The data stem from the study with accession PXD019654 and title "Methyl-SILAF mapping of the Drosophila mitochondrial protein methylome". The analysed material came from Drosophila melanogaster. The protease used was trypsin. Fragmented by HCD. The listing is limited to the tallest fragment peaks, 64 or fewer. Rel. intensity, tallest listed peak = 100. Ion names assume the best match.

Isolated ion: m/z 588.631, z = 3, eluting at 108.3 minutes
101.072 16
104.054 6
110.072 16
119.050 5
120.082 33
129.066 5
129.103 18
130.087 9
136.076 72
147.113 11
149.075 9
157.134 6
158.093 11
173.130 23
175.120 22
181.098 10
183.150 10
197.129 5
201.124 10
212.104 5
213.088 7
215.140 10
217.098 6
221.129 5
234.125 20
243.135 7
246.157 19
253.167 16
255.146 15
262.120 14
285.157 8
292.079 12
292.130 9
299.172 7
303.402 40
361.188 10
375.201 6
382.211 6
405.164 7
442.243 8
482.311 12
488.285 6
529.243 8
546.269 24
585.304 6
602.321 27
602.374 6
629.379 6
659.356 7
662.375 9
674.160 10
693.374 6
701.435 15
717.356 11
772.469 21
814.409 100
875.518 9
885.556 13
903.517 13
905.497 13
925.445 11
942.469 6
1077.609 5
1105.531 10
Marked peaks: {"175.120": "y(1)", "246.157": "y(2)", "375.201": "y(3)", "488.285": "y(4)", "717.356": "y(6)", "814.409": "y(7)", "942.469": "y(8)", "1105.531": "y(9)", "262.120": "b(2)", "361.188": "b(3)", "546.269": "b(5)", "659.356": "b(6)", "158.093": "y(1)-NH3", "585.304": "y(5)-NH3", "925.445": "y(8)-NH3", "529.243": "b(5)-NH3", "234.125": "a(2)", "213.088": "int PD", "215.140": "int LE-CO", "243.135": "int LE", "285.157": "int VNA", "292.130": "int YQ", "299.172": "int NAI", "101.072": "immonium Q", "120.082": "immonium F", "136.076": "immonium Y"}
Potential peptides:
1. NFVNAIYQPDNLEAR (very strong)
Modifications: none | Chemical formula: C78H118N22O25 | Calculated monoisotopic mass: 1762.8638 Da | Explained intensity: 52% | Backbone bonds with an ion: 11 of 14 | Precursor neutral mass: 1762.871 Da
Another precursor seems to contribute: LREFFPLPR, 2+, precursor 587.84. Ions: y(4) 482.311, y(5) 629.379, b(5) 693.374, b(7) 903.517, y(7) 905.497